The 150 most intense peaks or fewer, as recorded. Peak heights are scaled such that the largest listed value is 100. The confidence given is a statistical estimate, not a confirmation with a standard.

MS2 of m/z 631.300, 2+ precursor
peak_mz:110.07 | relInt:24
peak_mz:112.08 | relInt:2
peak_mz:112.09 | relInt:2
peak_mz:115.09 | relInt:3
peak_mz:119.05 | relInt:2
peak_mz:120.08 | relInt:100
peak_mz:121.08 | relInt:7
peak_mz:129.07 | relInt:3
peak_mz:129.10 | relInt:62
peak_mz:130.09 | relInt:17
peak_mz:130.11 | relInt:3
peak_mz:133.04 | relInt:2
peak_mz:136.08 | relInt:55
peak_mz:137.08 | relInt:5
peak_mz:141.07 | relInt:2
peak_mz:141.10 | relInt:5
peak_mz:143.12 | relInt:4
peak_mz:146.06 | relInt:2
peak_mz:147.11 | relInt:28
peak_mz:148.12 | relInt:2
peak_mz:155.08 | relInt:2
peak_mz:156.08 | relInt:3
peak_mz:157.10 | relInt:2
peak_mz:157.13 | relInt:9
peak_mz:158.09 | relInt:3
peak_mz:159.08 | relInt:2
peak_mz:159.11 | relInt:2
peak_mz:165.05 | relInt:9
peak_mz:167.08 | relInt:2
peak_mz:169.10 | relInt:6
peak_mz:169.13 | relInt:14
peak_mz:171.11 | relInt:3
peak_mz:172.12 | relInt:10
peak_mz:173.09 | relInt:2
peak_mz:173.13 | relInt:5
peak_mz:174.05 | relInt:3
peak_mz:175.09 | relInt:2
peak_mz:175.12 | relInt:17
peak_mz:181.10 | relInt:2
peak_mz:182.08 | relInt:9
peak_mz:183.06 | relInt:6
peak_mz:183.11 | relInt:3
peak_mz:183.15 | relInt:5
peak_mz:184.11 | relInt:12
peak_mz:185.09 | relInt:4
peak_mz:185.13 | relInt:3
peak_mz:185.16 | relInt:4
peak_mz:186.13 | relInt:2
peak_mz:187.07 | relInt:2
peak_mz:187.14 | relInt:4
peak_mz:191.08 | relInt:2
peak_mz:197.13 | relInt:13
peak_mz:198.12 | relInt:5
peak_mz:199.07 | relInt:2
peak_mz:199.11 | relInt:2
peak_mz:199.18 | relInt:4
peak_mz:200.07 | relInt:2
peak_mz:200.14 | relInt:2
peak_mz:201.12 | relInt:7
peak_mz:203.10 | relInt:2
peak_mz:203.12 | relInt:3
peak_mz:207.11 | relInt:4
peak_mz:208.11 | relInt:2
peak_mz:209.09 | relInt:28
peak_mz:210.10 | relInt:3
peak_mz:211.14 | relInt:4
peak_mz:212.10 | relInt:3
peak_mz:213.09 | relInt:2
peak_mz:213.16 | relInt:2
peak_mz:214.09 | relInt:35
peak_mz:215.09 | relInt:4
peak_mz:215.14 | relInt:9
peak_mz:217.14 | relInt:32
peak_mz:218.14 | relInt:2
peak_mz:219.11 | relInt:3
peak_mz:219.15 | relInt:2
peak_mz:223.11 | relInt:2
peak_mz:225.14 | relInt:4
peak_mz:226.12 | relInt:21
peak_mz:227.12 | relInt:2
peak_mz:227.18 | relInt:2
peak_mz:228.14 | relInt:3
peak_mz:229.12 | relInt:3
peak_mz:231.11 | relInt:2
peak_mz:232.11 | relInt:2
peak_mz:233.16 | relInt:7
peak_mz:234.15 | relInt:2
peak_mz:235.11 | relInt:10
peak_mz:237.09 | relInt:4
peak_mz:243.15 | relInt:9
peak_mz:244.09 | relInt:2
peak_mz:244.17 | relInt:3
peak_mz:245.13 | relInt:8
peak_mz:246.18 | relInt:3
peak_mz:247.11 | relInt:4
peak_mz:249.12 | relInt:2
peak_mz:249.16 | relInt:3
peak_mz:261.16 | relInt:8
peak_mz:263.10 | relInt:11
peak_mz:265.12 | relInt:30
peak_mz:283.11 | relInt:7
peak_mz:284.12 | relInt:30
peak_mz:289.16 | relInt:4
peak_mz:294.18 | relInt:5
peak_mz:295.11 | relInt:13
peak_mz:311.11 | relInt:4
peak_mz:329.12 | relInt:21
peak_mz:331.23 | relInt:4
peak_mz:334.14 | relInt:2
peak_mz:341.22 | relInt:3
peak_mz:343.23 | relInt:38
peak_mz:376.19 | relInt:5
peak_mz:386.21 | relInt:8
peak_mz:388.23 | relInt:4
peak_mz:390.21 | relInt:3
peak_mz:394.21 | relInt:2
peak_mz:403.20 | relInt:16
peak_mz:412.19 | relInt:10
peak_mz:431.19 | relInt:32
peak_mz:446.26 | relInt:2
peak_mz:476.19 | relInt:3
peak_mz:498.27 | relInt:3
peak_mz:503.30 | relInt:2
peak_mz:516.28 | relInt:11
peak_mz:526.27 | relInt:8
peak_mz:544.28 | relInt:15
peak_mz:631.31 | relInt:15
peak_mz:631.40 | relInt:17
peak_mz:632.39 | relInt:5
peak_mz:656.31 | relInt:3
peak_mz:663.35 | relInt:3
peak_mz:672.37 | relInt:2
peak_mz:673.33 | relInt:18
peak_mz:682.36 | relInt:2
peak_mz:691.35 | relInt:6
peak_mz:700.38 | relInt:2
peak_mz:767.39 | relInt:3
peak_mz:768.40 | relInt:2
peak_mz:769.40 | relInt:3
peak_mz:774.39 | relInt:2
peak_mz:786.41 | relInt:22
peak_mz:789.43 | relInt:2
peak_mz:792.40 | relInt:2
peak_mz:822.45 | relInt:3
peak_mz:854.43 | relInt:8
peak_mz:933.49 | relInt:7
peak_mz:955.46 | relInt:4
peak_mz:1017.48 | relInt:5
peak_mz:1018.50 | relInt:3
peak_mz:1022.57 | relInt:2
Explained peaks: 120.08 is immonium F, 121.08 is immonium F iso1, 136.08 is immonium Y, 137.08 is immonium Y iso1, 182.08 is y1, 225.14 is b2-H2O, 226.12 is b2-NH3, 227.12 is b2-NH3 iso1, 243.15 is b2, 265.12 is y2-CH4SO, 284.12 is int. PAD, 311.11 is y2-H2O, 329.12 is y2, 334.14 is int. ADF, 376.19 is int. DFI, 394.21 is b4-NH3, 412.19 is y3-CH4SO, 431.19 is int. PADF, 476.19 is y3, 498.27 is a5, 526.27 is b5, 544.28 is int. PADFI, 656.31 is b6-NH3, 673.33 is b6, 691.35 is int. PADFIF, 768.40 is b7-H2O, 769.40 is b7-NH3, 786.41 is b7, 933.49 is b8, 955.46 is y8-CH4SO
Peptide call: NKPADFIFM[+15.9949]Y
Chance of being right: 0.99
Chemical formula: C60H84N12O16S
Explained intensity: 37%
Taxon: Spodoptera frugiperda
Observed mass: 1260.585 Da
Specificity: one end was not made by the enzyme

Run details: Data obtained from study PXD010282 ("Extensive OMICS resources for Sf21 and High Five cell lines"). Species listed for the study: Spodoptera frugiperda and Trichoplusia ni. Conditions of this sample: strain: Sf21; material: cells; extract: tryptic peptides, high pH reversed-phase prefractionated; method: MaxQuant Andromeda peak list, HCD FTMS. Digestion protease: trypsin. Note that fragments of known charge are reported as if singly charged.